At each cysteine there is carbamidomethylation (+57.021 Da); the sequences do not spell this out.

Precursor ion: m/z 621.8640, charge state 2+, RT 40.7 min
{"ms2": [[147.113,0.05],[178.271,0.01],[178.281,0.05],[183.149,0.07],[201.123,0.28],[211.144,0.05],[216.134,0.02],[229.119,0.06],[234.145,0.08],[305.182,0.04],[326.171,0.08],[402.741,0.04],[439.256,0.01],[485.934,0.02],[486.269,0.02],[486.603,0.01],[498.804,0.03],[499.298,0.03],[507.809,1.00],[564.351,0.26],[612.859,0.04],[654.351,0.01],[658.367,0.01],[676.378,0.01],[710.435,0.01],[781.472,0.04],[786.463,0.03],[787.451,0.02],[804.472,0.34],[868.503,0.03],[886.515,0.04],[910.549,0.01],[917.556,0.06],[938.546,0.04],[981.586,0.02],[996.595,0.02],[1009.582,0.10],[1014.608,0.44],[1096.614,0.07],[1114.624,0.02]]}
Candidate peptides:
* DLPLPRFVASK (very high)
PTMs: none | Monoisotopic mass: 1241.7132 Da | Error: +0.2 ppm | Explained intensity: 93% | Observed mass: 1241.713 Da | Order not shown by the fragments: P5-V8
Interpreted peaks: 147.113 y1, 234.145 y2, 305.182 y3, 804.472 y7, 402.741 y7++, 917.556 y8, 1014.608 y9, 507.809 y9++, 564.351 y10++, 229.119 b2, 326.171 b3, 439.256 b4, 938.546 b8, 1009.582 b9, 1096.614 b10, 216.134 y2-H2O, 786.463 y7-H2O, 787.451 y7-NH3, 996.595 y9-H2O, 498.804 y9-H2O++, 499.298 y9-NH3++, 201.123 a2, 910.549 a8, 981.586 a9, 612.859 precursor-H2O++, 183.149 int(LP-CO), 211.144 int(LP), 658.367 int(PRFVAS), 710.435 int(PLPRFV)

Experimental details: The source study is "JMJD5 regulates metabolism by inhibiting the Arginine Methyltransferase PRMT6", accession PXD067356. Species in the dataset: Homo sapiens and Mus musculus. Sample conditions: genotype: JMJD5 wild type. The peptides come from proteins digested with trypsin. Spectra were acquired by HCD fragmentation; the instrument was Orbitrap Fusion Lumos.